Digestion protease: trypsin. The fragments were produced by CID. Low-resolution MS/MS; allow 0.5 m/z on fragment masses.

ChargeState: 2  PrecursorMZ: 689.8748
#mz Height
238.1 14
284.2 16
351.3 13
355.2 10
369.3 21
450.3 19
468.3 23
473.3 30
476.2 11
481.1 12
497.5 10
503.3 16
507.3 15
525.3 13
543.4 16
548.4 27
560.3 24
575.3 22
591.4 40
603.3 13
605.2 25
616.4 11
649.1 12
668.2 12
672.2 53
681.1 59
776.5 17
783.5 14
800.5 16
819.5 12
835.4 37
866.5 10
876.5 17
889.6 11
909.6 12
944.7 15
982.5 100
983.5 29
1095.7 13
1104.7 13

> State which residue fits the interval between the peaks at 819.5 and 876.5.
The difference is 57.0, which corresponds to glycine (G), residue mass 57.0.

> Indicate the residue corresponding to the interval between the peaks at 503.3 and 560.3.
Observed 57.0, residue mass 57.0, matched to glycine (G).

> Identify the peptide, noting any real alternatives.
AVLIFM(+15.99)GAGDIQK [99%]

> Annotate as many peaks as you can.
m/z 503.3: y4
m/z 560.3: y5
m/z 835.4: y8
m/z 982.5: y9
m/z 548.4: y10^2+
m/z 284.2: b3
m/z 819.5: b8
m/z 876.5: b9
m/z 1104.7: b11
m/z 369.3: a4
m/z 681.1: p-H2O^2+
m/z 983.5: y9 13C